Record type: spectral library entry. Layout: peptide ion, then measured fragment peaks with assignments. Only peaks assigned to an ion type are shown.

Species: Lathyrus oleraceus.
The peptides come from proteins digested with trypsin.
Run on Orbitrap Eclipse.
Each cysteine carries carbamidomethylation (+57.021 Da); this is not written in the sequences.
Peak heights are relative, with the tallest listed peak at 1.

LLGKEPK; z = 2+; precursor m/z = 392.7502
84.08, 0.148 imm. K-NH3
86.10, 1.000 imm. L/I
101.11, 0.011 imm. K
129.10, 0.233 y1-H2O
130.09, 0.054 y1-NH3
147.11, 0.112 y1
186.12, 0.132 int GK
199.18, 0.578 a2
226.16, 0.167 y2-H2O
227.10, 0.012 int EP
227.14, 0.012 y2-NH3
227.18, 0.058 b2
244.17, 0.778 y2
279.67, 0.013 y5++
297.16, 0.076 int GKE-H2O
299.21, 0.043 int LGK
315.17, 0.124 int GKE
336.21, 0.120 y6++
355.20, 0.242 y3-H2O
373.21, 0.054 y3
412.22, 0.015 int GKEP
412.29, 0.011 b4
428.25, 0.228 int LGKE
523.32, 0.026 b5-H2O
540.31, 0.030 y5-H2O
541.33, 0.068 b5
558.33, 0.706 y5
653.40, 0.014 y6-H2O
671.41, 0.298 y6
Estimated probability: 0.99

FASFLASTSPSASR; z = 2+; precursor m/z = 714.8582
120.08, 0.443 imm. F
175.12, 0.088 y1
191.12, 0.234 a2
219.11, 0.236 b2
288.13, 0.350 b3-H2O
306.15, 0.231 b3
330.18, 0.066 int SFL-H2O
348.19, 0.105 int SFL
419.23, 0.081 int ASFL
435.20, 0.099 b4-H2O
500.25, 0.063 y5-NH3
517.27, 0.228 y5
604.31, 0.244 y6
705.35, 0.285 y7
792.39, 0.755 y8
845.41, 0.070 y9-H2O
863.42, 1.000 y9
976.51, 0.286 y10
1123.57, 0.049 y11
Estimated probability: 0.99

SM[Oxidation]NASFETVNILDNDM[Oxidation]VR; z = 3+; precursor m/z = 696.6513
120.08, 0.129 imm. F
175.12, 0.171 y1
235.07, 0.167 b2
349.12, 0.133 b3
357.23, 0.088 y3-CH4SO
420.16, 0.198 b4
421.22, 0.089 y3
507.19, 0.085 b5
586.29, 0.169 y5-CH4SO
636.25, 0.114 b6-H2O
650.29, 0.327 y5
701.32, 0.586 y6-CH4SO
765.32, 0.820 y6
783.30, 0.143 b7
814.41, 0.643 y7-CH4SO
866.34, 0.317 b8-H2O
878.40, 1.000 y7
884.35, 0.167 b8
965.40, 0.084 b9-H2O
966.41, 0.095 b9-H2O M+1
991.49, 0.152 y8
1041.54, 0.297 y9-CH4SO
1097.46, 0.104 b10
1105.53, 0.314 y9
Estimated probability: 0.99